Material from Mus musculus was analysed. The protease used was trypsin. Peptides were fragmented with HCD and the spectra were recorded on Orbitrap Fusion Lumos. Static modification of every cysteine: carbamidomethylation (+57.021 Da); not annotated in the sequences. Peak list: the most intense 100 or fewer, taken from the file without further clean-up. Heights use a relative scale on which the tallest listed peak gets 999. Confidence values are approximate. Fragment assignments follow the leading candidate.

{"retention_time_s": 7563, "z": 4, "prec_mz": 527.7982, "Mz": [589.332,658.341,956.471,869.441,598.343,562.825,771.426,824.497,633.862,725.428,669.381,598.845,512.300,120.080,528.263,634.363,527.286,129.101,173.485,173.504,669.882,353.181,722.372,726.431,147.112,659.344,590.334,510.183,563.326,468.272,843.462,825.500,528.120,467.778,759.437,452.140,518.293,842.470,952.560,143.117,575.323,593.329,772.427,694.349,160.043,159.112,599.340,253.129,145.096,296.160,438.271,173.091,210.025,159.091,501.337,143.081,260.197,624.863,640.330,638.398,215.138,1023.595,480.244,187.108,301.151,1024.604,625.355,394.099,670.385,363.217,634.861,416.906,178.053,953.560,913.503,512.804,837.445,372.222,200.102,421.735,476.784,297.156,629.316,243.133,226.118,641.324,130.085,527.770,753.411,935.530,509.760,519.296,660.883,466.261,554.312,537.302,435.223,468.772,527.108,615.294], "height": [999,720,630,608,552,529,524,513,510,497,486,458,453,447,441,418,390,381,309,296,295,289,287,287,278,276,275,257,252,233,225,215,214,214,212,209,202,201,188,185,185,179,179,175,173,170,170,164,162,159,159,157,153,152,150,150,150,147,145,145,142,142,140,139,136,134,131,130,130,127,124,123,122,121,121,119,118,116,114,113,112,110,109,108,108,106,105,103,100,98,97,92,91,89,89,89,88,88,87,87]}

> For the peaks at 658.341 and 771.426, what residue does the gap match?
It works out to 113.085, which fits leucine or isoleucine (L/I) (residue mass 113.084).

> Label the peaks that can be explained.
y1 +K	147.112
y2 +L	260.197
y4 +LQ	501.337
y5 +H	638.398
y6 +S	725.428
y6++	363.217
y7 +V	824.497
y8 +Q	952.560
y8++	476.784
y9 +A	1023.595
y9++	512.300
y10++ +T	562.825
y11++ +A	598.343
y12++ +A	633.862
y13++ +A	669.381
b6	658.341
b7 +L	771.426
b8 +A	842.470
b8++	421.735
b9 +A	913.503
y1-H2O	129.101
y1-NH3	130.085
y8-NH3	935.530
y8-H2O++	467.778
y8-NH3++	468.272
y10-NH3++	554.312
y11-H2O++	589.332
y12-H2O++	624.863
y12-NH3++	625.355
b6-H2O	640.330
b7-H2O	753.411
AA internal	143.081
AT-CO internal	145.096
VS-CO internal	159.112
AT internal	173.091
VS internal	187.108
AQ internal	200.102
EL-CO internal	215.138
EL internal	243.133
TAQ internal	301.151
y8-NH3++ iso1	468.772
y9++ iso1	512.804
y10++ iso1	563.326
y11++ iso1	598.845
y12++ iso1	634.363
y12++ iso2	634.861
b6 iso1	659.344
y13++ iso1	669.882
y13++ iso2	670.385
y6 iso1	726.431
b7 iso1	772.427
y7 iso1	825.500
y8 iso1	953.560
y9 iso1	1024.604

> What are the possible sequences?
AKVTEELAAATAQVSHLQLK
Match probability: 98%